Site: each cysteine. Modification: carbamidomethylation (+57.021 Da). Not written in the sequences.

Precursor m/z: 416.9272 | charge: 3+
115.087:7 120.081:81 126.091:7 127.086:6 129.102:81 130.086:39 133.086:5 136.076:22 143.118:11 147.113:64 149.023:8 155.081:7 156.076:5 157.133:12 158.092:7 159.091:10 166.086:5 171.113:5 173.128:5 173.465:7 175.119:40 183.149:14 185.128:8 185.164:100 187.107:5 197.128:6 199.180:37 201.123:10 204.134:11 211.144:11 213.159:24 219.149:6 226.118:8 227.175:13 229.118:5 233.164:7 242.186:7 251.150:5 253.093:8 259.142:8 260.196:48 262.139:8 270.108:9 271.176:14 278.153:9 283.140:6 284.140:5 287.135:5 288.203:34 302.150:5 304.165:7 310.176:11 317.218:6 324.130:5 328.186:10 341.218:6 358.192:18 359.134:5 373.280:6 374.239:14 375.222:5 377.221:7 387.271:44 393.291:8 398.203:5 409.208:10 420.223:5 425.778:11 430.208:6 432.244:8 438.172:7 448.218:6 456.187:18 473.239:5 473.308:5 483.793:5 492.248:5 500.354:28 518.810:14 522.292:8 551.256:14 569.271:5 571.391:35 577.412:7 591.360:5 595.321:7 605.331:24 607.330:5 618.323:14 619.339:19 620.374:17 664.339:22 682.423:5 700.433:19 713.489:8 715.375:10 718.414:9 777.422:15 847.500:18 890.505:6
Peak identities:
129.102: y1-H2O
130.086: y1-NH3
147.113: y1
185.164: a2
213.159: b2
242.186: y2-H2O
260.196: y2
324.130: int(ADH)
341.218: int(NLL)
373.280: y3
425.778: y7²⁺
438.172: int(ADHN)
518.810: y9²⁺
713.489: y6
Peptide matches:
* VIADHNLLLIK (0.99)
PTMs: none
Theoretical neutral mass: 1247.7602 Da
Intensity explained: 29%
Bond coverage: 6 of 10
Measured neutral mass: 1247.760 Da
Order not shown by the fragments: V1-I2, A3-D4, N6-L8

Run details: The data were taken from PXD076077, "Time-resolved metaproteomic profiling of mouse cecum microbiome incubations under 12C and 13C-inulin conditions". The proteins had been digested by trypsin. The measurements used Orbitrap Fusion as the mass spectrometer and HCD for fragmentation.